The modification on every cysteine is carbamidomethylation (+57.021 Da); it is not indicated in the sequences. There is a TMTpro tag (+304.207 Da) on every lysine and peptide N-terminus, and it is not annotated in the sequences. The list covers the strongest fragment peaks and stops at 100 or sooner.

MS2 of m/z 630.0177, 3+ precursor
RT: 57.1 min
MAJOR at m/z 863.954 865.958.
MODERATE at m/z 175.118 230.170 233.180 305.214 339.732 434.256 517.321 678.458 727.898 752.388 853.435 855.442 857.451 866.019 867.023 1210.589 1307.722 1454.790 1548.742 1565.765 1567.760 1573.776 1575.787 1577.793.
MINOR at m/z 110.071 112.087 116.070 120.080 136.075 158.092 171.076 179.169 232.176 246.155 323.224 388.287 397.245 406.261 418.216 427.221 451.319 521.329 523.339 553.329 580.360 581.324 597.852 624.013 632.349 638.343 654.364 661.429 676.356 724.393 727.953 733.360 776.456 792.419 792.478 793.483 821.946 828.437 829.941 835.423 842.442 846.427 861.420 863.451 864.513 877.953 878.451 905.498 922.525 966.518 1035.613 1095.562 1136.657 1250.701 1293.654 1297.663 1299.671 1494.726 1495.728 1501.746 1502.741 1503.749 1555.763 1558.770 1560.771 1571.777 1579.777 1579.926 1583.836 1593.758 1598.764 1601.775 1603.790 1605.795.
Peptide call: EFGNTLEDKAR
Conf.: confident, 99%
Molecular formula: C70[13C]14H136N18[15N]4O26; Precursor error: -1.8 ppm; Bonds covered: 10 of 10; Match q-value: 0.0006; From protein: Apolipoprotein C-I (APOC1, P02654); Residues the ladder does not order: none
Peak assignments: {"y(1)": 175.118, "y(2)": 246.155, "y(3)": 678.458, "y(3) 2+": 339.732, "y(4)": 793.483, "y(4) 2+": 397.245, "y(5)": 922.525, "y(6)": 1035.613, "y(7)": 1136.657, "y(8)": 1250.701, "y(9)": 1307.722, "y(9) 2+": 654.364, "y(10)": 1454.790, "y(10) 2+": 727.898, "b(1)": 434.256, "b(2)": 581.324, "b(3)": 638.343, "b(4)": 752.388, "b(5)": 853.435, "b(6)": 966.518, "b(7)": 1095.562, "b(8)": 1210.589, "b(9) 2+": 821.946, "y(1)-NH3": 158.092, "y(3)-NH3": 661.429, "y(4)-NH3": 776.456, "y(5)-NH3": 905.498, "b(5)-H2O": 835.423, "a(1)": 406.261, "a(2)": 553.329, "a(4)": 724.393, "prec-H2O 3+": 624.013, "imm R-NH3": 112.087, "imm F": 120.080, "whole tag": 305.214}

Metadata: The sample comes from Homo sapiens. Proteins were digested with trypsin. Instrument and fragmentation method: Orbitrap Exploris 480, HCD.